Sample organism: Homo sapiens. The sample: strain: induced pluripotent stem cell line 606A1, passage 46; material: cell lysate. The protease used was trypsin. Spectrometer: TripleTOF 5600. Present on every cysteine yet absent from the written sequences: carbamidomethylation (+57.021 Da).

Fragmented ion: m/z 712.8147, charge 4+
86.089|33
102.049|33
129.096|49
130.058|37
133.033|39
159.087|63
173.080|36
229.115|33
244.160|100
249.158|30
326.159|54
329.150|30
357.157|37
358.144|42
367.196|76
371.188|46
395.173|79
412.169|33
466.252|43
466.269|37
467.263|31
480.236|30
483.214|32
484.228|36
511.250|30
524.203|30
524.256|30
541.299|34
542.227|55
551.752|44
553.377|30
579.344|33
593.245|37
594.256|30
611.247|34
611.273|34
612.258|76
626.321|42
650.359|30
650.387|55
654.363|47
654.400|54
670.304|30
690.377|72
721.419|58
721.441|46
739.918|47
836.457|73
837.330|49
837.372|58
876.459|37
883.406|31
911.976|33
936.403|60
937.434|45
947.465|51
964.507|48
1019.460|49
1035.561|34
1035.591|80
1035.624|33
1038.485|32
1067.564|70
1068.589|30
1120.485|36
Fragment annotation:
* 367.20 = y3+ +GYK
* 466.27 = y4+ +V
* 579.34 = y5+ +I
* 650.39 = y6+ +A
* 721.42 = y7+ +A
* 836.46 = y8+ +D
* 964.51 = y9+ +Q
* 947.47 = y9-NH3+
* 1019.46 = y19-NH3++
* 542.23 = b5-H2O+
Likeliest peptide: MAGWNAYIDNLMADGTCQDAAIVGYK
Chance of being right: 0.90
Alternatives: none in contention
Mass error: -13.0 ppm | Share of listed intensity explained: 19% | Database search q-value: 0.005 | Protein: Profilin-1 (PFN1, P07737) | Residues: 1-26 | Order not shown by the fragments: M1-C17, G24-K26